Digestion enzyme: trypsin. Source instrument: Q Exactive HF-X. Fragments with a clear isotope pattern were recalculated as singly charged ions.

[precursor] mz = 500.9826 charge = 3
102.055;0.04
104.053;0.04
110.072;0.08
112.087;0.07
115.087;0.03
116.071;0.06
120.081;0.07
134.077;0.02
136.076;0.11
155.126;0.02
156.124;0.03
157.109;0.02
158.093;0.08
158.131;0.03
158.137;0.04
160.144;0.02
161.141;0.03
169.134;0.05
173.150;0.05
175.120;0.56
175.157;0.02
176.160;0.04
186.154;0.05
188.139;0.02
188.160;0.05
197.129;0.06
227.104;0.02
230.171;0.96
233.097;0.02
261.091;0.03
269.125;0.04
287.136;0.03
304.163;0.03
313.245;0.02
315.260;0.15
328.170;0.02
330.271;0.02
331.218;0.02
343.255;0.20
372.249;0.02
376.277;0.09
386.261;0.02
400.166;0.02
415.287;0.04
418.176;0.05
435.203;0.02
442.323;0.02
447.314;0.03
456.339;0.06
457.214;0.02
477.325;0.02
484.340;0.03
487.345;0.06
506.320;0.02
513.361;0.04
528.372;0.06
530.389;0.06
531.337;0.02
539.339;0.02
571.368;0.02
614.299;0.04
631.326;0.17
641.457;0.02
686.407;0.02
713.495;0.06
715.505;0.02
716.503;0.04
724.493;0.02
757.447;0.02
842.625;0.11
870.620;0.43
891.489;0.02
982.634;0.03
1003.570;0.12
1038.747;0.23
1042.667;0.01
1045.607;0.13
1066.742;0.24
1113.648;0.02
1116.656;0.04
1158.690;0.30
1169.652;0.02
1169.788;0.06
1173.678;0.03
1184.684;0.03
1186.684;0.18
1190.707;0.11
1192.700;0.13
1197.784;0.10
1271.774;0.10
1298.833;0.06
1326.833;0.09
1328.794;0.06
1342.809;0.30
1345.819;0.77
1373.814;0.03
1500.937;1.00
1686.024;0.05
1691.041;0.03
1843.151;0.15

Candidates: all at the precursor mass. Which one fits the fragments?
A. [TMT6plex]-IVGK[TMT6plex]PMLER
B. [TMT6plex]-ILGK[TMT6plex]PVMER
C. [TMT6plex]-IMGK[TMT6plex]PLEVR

The answer is [TMT6plex]-ILGK[TMT6plex]PVMER, option B. b and y ions with a match: 8 for A, 14 for B and 4 for C.

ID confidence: near certain
Peak annotations: y1 at 175.120; y2 at 304.163; y3 at 435.203; y5 at 631.326; y7 at 1045.607; y8 at 1158.690; b1 at 343.255; b2 at 456.339; b3 at 513.361; b4 at 870.620; b5++ at 484.340; b6 at 1066.742; b7 at 1197.784; b8 at 1326.833; y1-H2O at 157.109; y1-NH3 at 158.093; y2-NH3 at 287.136; y3-NH3 at 418.176; y5-NH3 at 614.299; a1 at 315.260; a4 at 842.625; a6 at 1038.747; a7 at 1169.788; a8 at 1298.833; parent at 1500.937; int. PVM at 328.170; int. PVME at 457.214; int. LGK[TMT6plex] at 528.372; Imm-E at 102.055; Imm-M at 104.053; Imm-R-NH3 at 112.087; whole tag at 230.171